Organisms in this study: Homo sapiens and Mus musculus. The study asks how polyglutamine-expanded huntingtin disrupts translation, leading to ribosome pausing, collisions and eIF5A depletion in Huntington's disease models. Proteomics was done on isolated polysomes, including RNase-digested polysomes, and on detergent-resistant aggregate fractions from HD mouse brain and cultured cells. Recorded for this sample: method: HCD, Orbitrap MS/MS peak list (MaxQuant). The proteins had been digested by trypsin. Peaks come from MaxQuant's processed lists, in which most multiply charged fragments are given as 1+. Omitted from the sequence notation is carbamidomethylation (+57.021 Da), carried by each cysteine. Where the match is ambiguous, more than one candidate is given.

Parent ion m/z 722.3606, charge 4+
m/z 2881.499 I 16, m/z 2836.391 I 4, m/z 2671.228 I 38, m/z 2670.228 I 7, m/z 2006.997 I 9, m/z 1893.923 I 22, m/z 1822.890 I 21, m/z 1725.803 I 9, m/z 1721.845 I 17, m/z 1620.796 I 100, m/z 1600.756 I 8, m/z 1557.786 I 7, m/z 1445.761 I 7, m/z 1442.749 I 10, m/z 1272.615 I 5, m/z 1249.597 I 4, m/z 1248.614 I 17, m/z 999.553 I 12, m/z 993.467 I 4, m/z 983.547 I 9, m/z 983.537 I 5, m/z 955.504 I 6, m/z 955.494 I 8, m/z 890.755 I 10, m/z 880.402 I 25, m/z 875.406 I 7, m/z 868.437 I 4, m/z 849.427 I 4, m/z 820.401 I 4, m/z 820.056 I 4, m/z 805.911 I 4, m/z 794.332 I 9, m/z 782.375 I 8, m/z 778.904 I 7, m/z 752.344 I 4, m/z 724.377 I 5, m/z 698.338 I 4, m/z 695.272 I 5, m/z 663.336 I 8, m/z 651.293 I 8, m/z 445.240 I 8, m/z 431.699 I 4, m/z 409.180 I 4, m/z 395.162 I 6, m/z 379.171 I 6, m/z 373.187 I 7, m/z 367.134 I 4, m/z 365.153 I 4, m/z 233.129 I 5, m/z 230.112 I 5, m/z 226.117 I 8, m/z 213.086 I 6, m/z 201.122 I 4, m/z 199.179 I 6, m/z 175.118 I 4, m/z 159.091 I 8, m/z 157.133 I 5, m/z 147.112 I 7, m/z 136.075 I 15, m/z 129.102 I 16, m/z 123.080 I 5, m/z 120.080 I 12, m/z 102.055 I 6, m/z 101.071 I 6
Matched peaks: y(1) +K (147.112) | y(6) (663.336) | y(11) (1248.614) | y(12)^2 +F (698.338) | y(14) +PQ (1620.796) | y(15) +T (1721.845) | y(16) +T (1822.890) | y(17) +A (1893.923) | y(18) +I (2006.997) | b(6) (651.293) | b(7) +T (752.344) | b(8) +Q (880.402) | b(9) +I (993.467) | b(16)^2 (868.437) | y(1)-18 (129.102) | b(8)-18^2 (431.699) | b(12)-17 (1249.597) | VT internal (201.122) | PD internal (213.086) | PQ internal (226.117) | TQ internal (230.112) | PQF internal (373.187) | imm Q (101.071) | imm F (120.080) | imm W (159.091)
Sequences that fit:
1. GHNGWVTQIATTPQFPDM(+15.99)ILSASRDK 0.90
Chemical formula: C126H196N36O40S
Monoisotopic mass: 2885.4130 Da
Error: +0.1 ppm
Share of listed intensity explained: 53%
Bond coverage: 12 of 25
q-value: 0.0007
Observed mass: 2885.413 Da